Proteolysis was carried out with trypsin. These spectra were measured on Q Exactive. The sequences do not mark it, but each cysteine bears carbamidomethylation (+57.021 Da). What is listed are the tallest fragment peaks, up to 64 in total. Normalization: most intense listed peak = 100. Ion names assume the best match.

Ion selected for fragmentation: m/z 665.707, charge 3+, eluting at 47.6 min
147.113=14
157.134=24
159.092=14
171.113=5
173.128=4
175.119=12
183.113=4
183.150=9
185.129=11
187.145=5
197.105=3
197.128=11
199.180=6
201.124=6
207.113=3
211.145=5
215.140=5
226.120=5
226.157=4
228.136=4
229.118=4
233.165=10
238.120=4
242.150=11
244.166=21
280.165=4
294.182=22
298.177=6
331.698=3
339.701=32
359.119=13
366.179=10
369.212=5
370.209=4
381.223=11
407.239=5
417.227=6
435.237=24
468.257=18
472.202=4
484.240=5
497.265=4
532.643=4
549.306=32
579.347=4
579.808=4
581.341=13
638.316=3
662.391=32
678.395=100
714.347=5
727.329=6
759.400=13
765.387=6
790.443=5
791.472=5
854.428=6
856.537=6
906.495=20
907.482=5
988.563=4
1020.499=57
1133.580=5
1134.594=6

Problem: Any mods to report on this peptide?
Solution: The answer is no.

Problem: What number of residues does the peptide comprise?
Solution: 19 residues long.

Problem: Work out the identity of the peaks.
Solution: 678.395 is y6 | 662.391 is b7 | 339.701 is y6++ | 549.306 is PPVPSA internal | 157.134 is a2 | 435.237 is PLSH internal | 294.182 is PPV internal | 244.166 is y2 | 468.257 is y4 | 147.113 is y1 | 759.400 is y14++ | 359.119 is QDD internal | 581.341 is y5 | 381.223 is y3 | 242.150 is IQ internal | 197.128 is PV internal | 185.129 is b2 | 183.150 is LP-CO internal | 298.177 is PLS internal | 201.124 is LS internal | 211.145 is LP internal | 791.472 is y7 | 226.120 is y4-NH3++ | 369.212 is PSAI internal | 280.165 is PLS-H2O internal | 173.128 is LS-CO internal | 229.118 is DI internal | 226.157 is y2-H2O | 472.202 is IQDD internal | 183.113 is LS-H2O internal

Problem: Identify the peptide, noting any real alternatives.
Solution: ALPPVPSAIQDDIPLSHPK
Match confidence: 99%

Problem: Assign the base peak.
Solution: m/z 678.395 is identified as y6, representing the last 6 residues (PLSHPK), charge 1+.

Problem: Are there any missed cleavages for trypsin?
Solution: The peptide contains none.